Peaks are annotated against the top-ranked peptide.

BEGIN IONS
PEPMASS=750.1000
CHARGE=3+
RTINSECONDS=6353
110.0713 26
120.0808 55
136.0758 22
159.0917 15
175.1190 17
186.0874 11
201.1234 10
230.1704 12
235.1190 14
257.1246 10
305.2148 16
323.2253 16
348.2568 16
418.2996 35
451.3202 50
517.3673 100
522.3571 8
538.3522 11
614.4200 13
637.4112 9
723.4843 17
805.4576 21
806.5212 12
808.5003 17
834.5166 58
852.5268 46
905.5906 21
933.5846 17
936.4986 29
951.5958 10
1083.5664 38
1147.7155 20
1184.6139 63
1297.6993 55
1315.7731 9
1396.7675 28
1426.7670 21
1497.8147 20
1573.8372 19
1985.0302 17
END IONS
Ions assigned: y1 at 175.12 | y6 at 805.46 | y7 at 936.50 | y8 at 1083.57 | y9 at 1184.61 | y10 at 1297.70 | y11 at 1396.77 | y12 at 1497.81 | b1 at 418.30 | b2 at 517.37 | b3 at 614.42 | b5 at 852.53 | b6 at 951.60 | b5-H2O at 834.52 | b6-H2O at 933.58 | b8-H2O at 1147.72 | int. TV at 201.12 | int. PH at 235.12 | imm. H at 110.07 | imm. F at 120.08 | tag ion at 305.21
Peptide: [+304.2071]-LVPHTVLTFMFLEQLR
P(correct): 99%
Next best: n/a
Formula: C100[13C]7H171N23[15N]2O25S
Matched intensity: 69%
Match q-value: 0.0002
Source protein: Mitochondrial dicarboxylate carrier (Slc25a10, O89035)
Stretches of unproven order: F11-L15

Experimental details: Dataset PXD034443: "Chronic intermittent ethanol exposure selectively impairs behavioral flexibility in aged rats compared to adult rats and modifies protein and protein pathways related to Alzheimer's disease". Sample from Rattus norvegicus. Conditions of this sample: material: hippocampus; time: young adult (8 weeks old at start); tmt mix: ethanol gavage and water gavage rats; fraction: 7. Peptides were generated by digestion with trypsin. Instrument = Q Exactive HF.